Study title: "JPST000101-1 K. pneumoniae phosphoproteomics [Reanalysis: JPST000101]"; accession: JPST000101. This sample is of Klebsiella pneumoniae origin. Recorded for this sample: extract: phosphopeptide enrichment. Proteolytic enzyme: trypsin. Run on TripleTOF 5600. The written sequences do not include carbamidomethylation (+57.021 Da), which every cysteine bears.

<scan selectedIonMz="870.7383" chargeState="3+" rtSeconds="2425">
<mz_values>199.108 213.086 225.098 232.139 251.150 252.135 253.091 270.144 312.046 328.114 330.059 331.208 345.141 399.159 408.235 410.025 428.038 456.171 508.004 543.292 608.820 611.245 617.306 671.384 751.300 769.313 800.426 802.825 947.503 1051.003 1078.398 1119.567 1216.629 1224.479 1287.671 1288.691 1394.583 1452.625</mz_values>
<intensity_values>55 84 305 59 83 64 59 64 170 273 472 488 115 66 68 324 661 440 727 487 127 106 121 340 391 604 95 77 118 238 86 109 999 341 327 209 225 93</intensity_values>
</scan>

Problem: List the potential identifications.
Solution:
  HSSSPDGTPDDQVAPTAFEKPDVGR	99%

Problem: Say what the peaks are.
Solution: 232.139: y2; 331.208: y3; 543.292: y5; 671.384: y6; 800.426: y7; 947.503: y8; 1119.567: y10; 1216.629: y11; 608.820: y11++; 1287.671: y12; 225.098: b2; 399.159: b4; 611.245: b6; 769.313: b8; 1224.479: b12; 1394.583: b14; 751.300: b8-H2O; 1078.398: b11-H2O; 199.108: internal TP; 213.086: internal PD; 252.135: internal APT-H2O; 270.144: internal APT; 328.114: internal PDD; 456.171: internal PDDQ

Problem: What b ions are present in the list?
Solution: b2, b4, b6, b8, b12 and b14.

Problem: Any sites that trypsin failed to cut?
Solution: Missed cleavages: none.

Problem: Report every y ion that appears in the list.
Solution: y2, y3, y5, y6, y7, y8, y10, y11 and y12.

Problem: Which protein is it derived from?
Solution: Sodium/glutamate symporter (B6I68_16900, A0A9Q6EWU8), residues 186 to 210 (shared; other genes: 3).